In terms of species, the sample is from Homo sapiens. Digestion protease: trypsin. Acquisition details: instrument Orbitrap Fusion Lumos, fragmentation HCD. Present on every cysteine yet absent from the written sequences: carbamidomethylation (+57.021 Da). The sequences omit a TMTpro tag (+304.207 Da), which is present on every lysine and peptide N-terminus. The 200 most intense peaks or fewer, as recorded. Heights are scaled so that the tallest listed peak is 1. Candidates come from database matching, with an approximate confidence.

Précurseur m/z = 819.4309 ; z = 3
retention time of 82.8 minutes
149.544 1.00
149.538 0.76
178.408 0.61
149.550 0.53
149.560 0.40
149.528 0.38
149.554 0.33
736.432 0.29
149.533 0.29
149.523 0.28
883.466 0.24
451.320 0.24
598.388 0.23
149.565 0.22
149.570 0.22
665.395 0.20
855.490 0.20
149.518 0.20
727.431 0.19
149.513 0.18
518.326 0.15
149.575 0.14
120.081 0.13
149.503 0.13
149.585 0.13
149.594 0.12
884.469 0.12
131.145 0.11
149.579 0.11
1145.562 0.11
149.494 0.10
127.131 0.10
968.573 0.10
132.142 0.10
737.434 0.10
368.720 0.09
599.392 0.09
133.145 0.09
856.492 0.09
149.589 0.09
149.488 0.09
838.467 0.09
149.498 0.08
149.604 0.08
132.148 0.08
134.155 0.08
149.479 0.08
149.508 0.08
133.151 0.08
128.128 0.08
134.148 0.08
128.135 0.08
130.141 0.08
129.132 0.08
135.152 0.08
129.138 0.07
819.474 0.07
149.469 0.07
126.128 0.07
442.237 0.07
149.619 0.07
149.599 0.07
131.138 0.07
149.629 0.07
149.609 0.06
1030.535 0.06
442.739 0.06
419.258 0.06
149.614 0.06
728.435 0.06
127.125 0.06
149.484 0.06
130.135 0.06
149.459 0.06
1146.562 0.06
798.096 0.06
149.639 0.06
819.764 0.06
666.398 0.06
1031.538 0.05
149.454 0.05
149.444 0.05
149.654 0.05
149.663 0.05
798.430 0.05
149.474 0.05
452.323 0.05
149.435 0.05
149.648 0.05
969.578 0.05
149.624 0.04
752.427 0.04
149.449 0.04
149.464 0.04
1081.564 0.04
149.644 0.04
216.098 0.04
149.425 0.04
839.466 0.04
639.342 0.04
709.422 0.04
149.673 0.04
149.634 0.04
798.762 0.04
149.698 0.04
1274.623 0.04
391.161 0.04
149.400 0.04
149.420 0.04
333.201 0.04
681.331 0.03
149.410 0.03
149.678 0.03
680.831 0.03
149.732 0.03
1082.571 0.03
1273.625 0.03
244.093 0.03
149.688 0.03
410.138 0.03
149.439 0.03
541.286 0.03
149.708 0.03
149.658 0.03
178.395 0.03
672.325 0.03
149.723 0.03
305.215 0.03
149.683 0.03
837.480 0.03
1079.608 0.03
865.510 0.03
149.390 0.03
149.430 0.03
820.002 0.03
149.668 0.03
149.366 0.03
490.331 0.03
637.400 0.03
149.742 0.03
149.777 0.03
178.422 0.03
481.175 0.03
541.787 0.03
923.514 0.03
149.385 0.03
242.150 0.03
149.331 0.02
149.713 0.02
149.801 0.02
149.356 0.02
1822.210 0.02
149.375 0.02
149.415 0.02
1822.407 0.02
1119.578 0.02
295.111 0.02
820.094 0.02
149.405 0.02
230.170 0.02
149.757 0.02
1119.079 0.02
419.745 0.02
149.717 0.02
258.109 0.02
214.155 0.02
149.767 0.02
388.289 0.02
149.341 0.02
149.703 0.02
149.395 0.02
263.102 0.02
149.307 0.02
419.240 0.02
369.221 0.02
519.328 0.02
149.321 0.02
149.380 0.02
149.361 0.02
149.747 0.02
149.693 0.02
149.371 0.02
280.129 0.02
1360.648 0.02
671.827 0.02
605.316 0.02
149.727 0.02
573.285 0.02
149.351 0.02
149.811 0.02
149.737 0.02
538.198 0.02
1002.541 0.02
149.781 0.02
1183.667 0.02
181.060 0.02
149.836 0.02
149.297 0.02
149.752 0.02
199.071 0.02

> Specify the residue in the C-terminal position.
Lysine, K.

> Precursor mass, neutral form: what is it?
The expression (m/z − 1.00728) × 3 evaluates to 2455.271 Da.

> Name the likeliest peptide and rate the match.
NVFAM(+15.99)FDQSQIQEFK, 99%

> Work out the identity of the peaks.
* 736.432 = b4
* 883.466 = b5
* 451.320 = y1
* 598.388 = y2
* 665.395 = b3
* 855.490 = y4
* 727.431 = y3
* 518.326 = b2
* 120.081 = immonium F
* 884.469 = b5 isotope
* 131.145 = reporter ion
* 1145.562 = b7
* 127.131 = reporter ion
* 968.573 = y5
* 132.142 = reporter ion
* 737.434 = b4 isotope
* 599.392 = y2 isotope
* 133.145 = reporter ion
* 856.492 = y4 isotope
* 838.467 = y4-NH3
* 132.148 = reporter ion
* 134.155 = reporter ion
* 133.151 = reporter ion
* 128.128 = reporter ion
* 134.148 = reporter ion
* 128.135 = reporter ion
* 130.141 = reporter ion
* 129.132 = reporter ion
* 135.152 = reporter ion
* 129.138 = reporter ion
* 819.474 = b5-CH4SO
* 126.128 = reporter ion
* 131.138 = reporter ion
* 1030.535 = b6
* 419.258 = b1
* 728.435 = y3 isotope
* 127.125 = reporter ion
* 130.135 = reporter ion
* 1146.562 = b7 isotope
* 798.096 = precursor-CH4SO 3+
* 666.398 = b3 isotope
* 1031.538 = b6 isotope
* 798.430 = precursor-CH4SO 3+ isotope
* 452.323 = y1 isotope
* 969.578 = y5 isotope
* 1081.564 = b7-CH4SO
* 839.466 = y4-NH3 isotope
* 709.422 = y3-H2O
* 798.762 = precursor-CH4SO 3+ 2nd isotope
* 1274.623 = b8 isotope
* 391.161 = internal FDQ
* 1082.571 = b7-CH4SO isotope
* 1273.625 = b8
* 410.138 = internal M(+15.99)FD
* 305.215 = whole tag
* 837.480 = y4-H2O
* 1079.608 = y6-NH3
* 490.331 = a2
* 637.400 = a3
* 481.175 = internal AM(+15.99)FD
* 419.745 = y4-H2O 2+ isotope
* 419.240 = y4-H2O 2+
* 519.328 = b2 isotope
* 1360.648 = b9
* 538.198 = internal M(+15.99)FDQ
* 1002.541 = a6
* 1183.667 = y7

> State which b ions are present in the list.
b1, b2, b3, b4, b5, b6, b7, b8 and b9.